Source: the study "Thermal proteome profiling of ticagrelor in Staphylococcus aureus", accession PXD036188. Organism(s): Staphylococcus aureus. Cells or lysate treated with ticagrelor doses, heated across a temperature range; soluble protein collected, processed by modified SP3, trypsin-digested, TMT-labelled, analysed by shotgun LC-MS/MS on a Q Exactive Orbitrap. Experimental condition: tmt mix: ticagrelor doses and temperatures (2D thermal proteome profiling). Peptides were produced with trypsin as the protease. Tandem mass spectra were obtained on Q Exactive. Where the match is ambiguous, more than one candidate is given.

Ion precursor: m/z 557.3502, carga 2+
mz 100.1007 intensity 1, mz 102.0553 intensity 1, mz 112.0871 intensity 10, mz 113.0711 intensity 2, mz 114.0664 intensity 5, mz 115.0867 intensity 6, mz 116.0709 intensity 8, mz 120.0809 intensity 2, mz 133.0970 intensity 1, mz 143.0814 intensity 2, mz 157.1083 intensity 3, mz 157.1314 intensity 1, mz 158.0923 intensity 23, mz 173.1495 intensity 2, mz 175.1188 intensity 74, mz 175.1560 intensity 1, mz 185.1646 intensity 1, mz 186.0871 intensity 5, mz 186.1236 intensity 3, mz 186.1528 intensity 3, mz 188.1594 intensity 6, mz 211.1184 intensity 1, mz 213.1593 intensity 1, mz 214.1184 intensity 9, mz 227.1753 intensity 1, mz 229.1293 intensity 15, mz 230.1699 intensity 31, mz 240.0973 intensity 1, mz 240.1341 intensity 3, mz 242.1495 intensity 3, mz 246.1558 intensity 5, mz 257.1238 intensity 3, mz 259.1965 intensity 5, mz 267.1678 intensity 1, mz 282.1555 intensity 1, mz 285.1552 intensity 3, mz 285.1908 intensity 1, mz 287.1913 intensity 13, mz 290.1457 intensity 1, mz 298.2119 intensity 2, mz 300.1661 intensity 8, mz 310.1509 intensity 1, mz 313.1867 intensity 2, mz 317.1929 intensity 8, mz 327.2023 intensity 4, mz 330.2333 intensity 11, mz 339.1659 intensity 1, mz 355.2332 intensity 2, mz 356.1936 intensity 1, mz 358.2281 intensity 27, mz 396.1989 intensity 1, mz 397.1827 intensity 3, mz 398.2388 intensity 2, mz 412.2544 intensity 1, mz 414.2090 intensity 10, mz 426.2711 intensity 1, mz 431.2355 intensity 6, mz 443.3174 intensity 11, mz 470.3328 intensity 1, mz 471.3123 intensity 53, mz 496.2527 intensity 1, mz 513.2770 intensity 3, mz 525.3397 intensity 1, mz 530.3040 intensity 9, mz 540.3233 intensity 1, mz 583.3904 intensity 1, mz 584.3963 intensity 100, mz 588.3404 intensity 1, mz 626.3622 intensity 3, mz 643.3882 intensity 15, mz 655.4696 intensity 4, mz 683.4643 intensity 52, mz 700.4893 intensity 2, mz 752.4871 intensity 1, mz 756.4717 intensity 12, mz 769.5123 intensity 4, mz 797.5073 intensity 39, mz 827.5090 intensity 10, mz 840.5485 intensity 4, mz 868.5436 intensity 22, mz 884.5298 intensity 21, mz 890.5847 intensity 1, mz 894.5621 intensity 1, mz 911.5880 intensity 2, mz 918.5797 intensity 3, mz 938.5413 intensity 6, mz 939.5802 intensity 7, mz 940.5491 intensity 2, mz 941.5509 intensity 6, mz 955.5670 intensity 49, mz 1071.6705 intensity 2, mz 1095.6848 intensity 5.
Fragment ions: y1 (175.12) | y2 (246.16) | y3 (317.19) | y4 (431.24) | y5 (530.30) | y6 (643.39) | y7 (756.47) | y8 (827.51) | b1 (287.19) | b2 (358.23) | b3 (471.31) | b4 (584.40) | b5 (683.46) | b6 (797.51) | b7 (868.54) | b8 (939.58) | y1-18 (157.11) | y1-17 (158.09) | y2-17 (229.13) | y3-17 (300.17) | y4-17 (414.21) | y5-17 (513.28) | y6-17 (626.36) | a1 (259.20) | a2 (330.23) | a3 (443.32) | a5 (655.47) | a6 (769.51) | a7 (840.55) | a8 (911.59) | internal-AA-28 (115.09) | internal-AA (143.08) | internal-LV-28 (185.16) | internal-NA (186.09) | internal-VN-28 (186.12) | internal-LV (213.16) | internal-VN (214.12) | internal-IL (227.18) | internal-NAA (257.12) | internal-VNA (285.16) | internal-AIL (298.21) | internal-LVN (327.20) | internal-VNAA (356.19) | internal-LVNA (398.24) | Imm-R-17 (112.09) | tag ion (230.17)
Proposed peptides: {"[+229.1629]-GAILVNAAR": 0.99}
Chemical formula: C46[13C]4H89N14[15N]O13
Monoisotopic mass: 1112.6869 Da
Precursor mass error: -0.9 ppm
Matched intensity: 80%
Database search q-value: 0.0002
Stretches of unproven order: none